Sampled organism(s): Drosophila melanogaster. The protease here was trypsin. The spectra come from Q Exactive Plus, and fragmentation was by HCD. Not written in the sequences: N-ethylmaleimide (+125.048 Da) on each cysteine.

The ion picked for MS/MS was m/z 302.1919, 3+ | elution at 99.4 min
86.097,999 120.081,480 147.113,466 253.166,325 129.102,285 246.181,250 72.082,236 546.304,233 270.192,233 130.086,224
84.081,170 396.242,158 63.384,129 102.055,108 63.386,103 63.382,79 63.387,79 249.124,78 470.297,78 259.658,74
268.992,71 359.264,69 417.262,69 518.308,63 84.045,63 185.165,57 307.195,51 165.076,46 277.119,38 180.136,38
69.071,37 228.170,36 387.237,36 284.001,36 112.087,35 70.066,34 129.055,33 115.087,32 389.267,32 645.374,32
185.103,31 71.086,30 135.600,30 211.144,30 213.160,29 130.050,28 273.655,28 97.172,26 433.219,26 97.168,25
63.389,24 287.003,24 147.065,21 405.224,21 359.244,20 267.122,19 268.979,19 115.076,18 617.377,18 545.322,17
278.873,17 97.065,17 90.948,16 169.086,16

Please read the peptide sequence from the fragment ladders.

At charge 3+, a precursor m/z of 302.1919 gives a neutral mass of 903.554 Da.

y series, C-terminal residue first, counted from water plus a proton (19.018):
y1 147.113: +128.095 = K
y2 246.181: +99.068 = V
y3 359.264: +113.083 = L/I
Last y ion to MH+: 545.30 = residues left unassigned

From the N-terminus, the b series, with one proton (1.007) as its origin:
b2 270.192: +269.185 = a mass that would fit L/I + R
b3 417.262: +147.070 = F
b4 546.304: +129.042 = E
From the last b ion to the whole peptide (MH+ - H2O): 340.25 = residues left unassigned

These steps get as far as <269.185>FELVK, leaving the gaps open. Mass does not tell L from I, so L stands for either.

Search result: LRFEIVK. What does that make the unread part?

269.185: LR, 269.185 by calculation
Peptide mass: 903.554 Da (calculated).

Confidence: 0.99
Marked peaks:
immonium V: 72.082
immonium E-H2O: 84.045
immonium K-NH3: 84.081
immonium L/I: 86.097
immonium E: 102.055
immonium R-NH3: 112.087
immonium F: 120.081
y1-H2O: 129.102
y1-NH3: 130.086
b2++: 135.600
y1: 147.113
y3++: 180.136
int. IV-CO: 185.165
int. IV: 213.160
y2-H2O: 228.170
y2: 246.181
int. FE-CO: 249.124
b2-NH3: 253.166
b2: 270.192
b4++: 273.655
int. FE: 277.119
y3: 359.264
y6-H2O++: 387.237
a3: 389.267
y6++: 396.242
b3: 417.262
int. RFE: 433.219
y4-H2O: 470.297
a4: 518.308
b4: 546.304